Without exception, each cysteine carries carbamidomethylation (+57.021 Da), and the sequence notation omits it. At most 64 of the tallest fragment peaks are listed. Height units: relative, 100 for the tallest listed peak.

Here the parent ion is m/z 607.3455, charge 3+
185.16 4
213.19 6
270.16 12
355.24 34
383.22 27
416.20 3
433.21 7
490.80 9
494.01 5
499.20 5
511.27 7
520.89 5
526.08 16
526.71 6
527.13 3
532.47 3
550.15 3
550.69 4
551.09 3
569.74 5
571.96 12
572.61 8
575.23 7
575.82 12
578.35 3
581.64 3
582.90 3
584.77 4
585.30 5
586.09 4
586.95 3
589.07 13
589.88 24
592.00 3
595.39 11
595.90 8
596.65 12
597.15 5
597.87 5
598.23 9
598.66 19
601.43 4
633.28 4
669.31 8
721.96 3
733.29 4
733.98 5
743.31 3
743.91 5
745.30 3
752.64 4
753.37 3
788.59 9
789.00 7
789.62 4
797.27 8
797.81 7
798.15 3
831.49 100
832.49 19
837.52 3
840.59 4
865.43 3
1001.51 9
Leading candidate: LIQKLEDDILKGYGSK (confidence 0.99)
Modifications: none | Error: +3.0 ppm | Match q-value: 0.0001 | Neutral mass: 1819.015 Da | Residues whose order the peaks leave open: L1-Q3, E6-D7, I9-K11, G12-S15
Explained peaks:
y5+: 511.27
y8+: 865.43
y9++: 490.80
y12++: 669.31
b3+: 355.24
b5+: 596.65
b7+: 840.59
b15++: 837.52
y14-H2O++: 788.59
b9-H2O++ or y14-H2O+++: 526.08

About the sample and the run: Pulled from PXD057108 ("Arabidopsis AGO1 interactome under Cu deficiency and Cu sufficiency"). The specimen is from Arabidopsis thaliana. Conditions of this sample: strain: Col-0; material: seedlings; time: 12 days growth; extract: Strep-Tactin affinity purification of TST-AGO1 complexes. The peptides come from proteins digested with trypsin. Run on Orbitrap Fusion, fragmented with CID. Fragment m/z values are accurate only to about 0.5.